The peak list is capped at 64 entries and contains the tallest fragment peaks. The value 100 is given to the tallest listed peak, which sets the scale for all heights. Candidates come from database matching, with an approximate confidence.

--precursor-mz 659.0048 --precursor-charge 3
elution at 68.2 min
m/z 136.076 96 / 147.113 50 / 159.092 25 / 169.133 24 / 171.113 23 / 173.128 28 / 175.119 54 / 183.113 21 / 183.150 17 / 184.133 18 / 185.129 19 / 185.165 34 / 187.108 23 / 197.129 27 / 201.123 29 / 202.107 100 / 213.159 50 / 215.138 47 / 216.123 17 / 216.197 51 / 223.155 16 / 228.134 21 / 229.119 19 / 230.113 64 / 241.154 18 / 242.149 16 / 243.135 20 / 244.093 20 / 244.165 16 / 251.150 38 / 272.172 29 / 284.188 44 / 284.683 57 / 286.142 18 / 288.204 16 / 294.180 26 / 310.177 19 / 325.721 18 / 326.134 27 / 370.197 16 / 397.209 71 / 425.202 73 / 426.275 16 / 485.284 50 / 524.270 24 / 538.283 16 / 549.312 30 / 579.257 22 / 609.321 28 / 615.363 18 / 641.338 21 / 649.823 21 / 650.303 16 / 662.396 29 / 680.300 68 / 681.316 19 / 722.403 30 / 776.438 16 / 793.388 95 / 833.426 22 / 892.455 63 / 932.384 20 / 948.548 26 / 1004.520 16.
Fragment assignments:
| m/z | ion |
|---|---|
| 147.113 | y1 +K |
| 310.177 | y2 +Y |
| 538.283 | y4 +DL |
| 609.321 | y5 +A |
| 722.403 | y6 +L |
| 251.150 | b2 +IH |
| 549.312 | b5 +NLA |
| 662.396 | b6 +L |
| 776.438 | b7 +N |
| 833.426 | b15++ |
| 223.155 | a2 |
| 136.076 | imm. Y |
Call: IHNLALNC(+57.02)STQ(+0.98)LADLYK [0.45] / IHNLALNC(+57.02)STQLADLYK picked at isotope +1 [0.25] / IHNLALN(+0.98)C(+57.02)STQLADLYK [0.15]
Source protein: SEC24 homolog D, COPII coat complex component (Sec24d, Q6NXL1)
Protein positions: 762-778
Organism: Mus musculus
Neutral mass: 1973.993 Da

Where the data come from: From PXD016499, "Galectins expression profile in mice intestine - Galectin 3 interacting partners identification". Sample: Mus musculus. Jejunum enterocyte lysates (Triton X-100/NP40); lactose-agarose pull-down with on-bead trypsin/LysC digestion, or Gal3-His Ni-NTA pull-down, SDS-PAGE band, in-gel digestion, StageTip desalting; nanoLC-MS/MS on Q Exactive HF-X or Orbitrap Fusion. Recorded for this sample: strain: C57BL/6; material: jejunum enterocytes. Digestion of the proteins employed trypsin. The method of fragmentation was HCD.